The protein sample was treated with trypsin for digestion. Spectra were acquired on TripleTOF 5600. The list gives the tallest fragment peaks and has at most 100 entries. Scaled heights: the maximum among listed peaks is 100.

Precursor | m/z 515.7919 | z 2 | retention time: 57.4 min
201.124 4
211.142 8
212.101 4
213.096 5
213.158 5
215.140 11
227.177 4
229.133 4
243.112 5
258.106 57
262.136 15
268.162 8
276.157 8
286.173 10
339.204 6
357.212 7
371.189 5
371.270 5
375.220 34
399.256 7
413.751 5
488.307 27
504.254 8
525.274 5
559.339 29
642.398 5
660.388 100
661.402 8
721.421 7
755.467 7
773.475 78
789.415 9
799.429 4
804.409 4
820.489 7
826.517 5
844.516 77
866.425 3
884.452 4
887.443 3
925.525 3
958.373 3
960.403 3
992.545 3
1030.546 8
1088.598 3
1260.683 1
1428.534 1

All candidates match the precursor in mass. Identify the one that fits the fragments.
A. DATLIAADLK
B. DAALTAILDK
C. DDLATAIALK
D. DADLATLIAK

B, namely DAALTAILDK. b and y ions with a match: 2 for A, 9 for B, 0 for C and 1 for D.

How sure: 0.99
Assigned peaks: y6 = 660.388; y7 = 773.475; y8 = 844.516; b3 = 258.106; y3 = 375.220; y5 = 559.339; y4 = 488.307; y2 = 262.136; internal-ALT = 286.173; internal-ALT-H2O = 268.162; y7-H2O = 755.467; y3-H2O = 357.212; internal-LTAI = 399.256; b4 = 371.189; y8-H2O++ = 413.751; b9 = 884.452